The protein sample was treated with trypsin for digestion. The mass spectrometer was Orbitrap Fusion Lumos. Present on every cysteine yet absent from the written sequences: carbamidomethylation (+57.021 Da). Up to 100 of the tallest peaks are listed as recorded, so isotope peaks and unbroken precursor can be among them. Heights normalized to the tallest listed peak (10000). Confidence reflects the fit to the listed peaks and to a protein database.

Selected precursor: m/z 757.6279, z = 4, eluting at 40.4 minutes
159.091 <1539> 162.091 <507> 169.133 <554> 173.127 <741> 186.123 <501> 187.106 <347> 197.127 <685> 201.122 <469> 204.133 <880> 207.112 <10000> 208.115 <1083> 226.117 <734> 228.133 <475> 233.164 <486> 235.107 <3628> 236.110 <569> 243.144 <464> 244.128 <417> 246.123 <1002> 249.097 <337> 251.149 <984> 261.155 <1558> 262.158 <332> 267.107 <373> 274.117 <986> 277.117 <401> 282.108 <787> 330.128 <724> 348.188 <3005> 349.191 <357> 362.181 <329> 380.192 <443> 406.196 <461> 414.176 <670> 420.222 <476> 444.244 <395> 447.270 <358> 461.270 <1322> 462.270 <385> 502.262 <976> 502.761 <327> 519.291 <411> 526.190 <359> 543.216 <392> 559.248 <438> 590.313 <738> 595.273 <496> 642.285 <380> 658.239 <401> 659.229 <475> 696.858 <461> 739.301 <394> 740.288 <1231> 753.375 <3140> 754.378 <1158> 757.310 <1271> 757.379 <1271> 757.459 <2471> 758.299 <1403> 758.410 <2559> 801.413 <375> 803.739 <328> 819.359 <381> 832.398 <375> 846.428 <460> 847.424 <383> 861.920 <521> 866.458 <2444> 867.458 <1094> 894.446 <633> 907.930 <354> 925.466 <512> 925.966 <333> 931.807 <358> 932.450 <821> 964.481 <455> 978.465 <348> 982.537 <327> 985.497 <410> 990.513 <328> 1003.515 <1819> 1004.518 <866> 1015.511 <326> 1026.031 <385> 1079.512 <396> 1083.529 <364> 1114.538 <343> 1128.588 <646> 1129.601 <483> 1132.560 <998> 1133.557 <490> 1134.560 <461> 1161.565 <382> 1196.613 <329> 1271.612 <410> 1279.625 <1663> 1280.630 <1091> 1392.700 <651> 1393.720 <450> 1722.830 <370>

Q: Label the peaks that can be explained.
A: 204.133 = y2 +GK; 261.155 = y3 +G; 461.270 = y5 +LS; 590.313 = y6 +E; 753.375 = y7 +Y; 866.458 = y8 +L; 1003.515 = y9 +H; 502.262 = y9^2+; 1132.560 = y10 +E; 1279.625 = y11 +F; 1392.700 = y12 +I; 696.858 = y12^2+; 925.466 = y16^2+; 931.807 = y24^3+; 235.107 = b2 +SF; 348.188 = b3 +L; 978.465 = b8; 1079.512 = b9 +T; 186.123 = y2-18; 187.106 = y2-17; 243.144 = y3-18; 244.128 = y3-17; 444.244 = y5-17; 985.497 = y9-18; 1114.538 = y10-18; 207.112 = a2; 173.127 = internal LS-28; 201.122 = internal LS; 246.123 = internal SW-28; 249.097 = internal EH-18; 251.149 = internal HL; 267.107 = internal EH; 274.117 = internal SW; 277.117 = internal FE; 330.128 = internal DDV; 362.181 = internal EHL-18; 380.192 = internal EHL; 406.196 = internal LYE; 414.176 = internal FEH; 159.091 = imm. W; 208.115 = a2 13C; 236.110 = b2 13C; 262.158 = y3 13C; 349.191 = b3 13C; 462.270 = y5 13C; 502.761 = y9^2+ 13C; 754.378 = y7 13C; 867.458 = y8 13C; 925.966 = y16^2+ 13C; 1004.518 = y9 13C; 1133.557 = y10 13C; 1134.560 = y10 13C2; 1280.630 = y11 13C

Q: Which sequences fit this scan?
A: SFLSWNKDTVKDDVIFEHLYELSGGK (very high)

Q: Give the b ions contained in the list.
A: b2, b3, b8 and b9.